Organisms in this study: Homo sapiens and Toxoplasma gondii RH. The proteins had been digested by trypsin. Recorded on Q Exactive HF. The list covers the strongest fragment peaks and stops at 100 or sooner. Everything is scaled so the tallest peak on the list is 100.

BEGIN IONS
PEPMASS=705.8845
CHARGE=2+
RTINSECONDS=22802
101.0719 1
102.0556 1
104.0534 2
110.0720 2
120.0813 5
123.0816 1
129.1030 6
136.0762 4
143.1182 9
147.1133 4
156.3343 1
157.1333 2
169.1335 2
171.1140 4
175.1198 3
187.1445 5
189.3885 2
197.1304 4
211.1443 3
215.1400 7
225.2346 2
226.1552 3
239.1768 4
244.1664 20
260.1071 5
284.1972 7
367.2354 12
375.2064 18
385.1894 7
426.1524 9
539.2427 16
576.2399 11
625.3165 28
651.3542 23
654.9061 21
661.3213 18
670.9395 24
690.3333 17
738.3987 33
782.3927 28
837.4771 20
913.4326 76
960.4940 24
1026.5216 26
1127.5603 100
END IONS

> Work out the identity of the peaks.
y1 +K = 147.1133; y2 +P = 244.1664; y3 +M = 375.2064; y5 +YL = 651.3542; y6 +M = 782.3927; y7 +M = 913.4326; y8 +L = 1026.5216; y9 +T = 1127.5603; b2 +GI = 171.1140; b3 +L = 284.1972; y1-H2O = 129.1030; y2-H2O = 226.1552; b4-H2O = 367.2354; a2 = 143.1182; internal LT-CO = 187.1445; internal LT-H2O = 197.1304; internal LT = 215.1400; internal MMY = 426.1524; immonium M = 104.0534; immonium Y = 136.0762

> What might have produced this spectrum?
{"GILTLMMYLMPK": 0.99}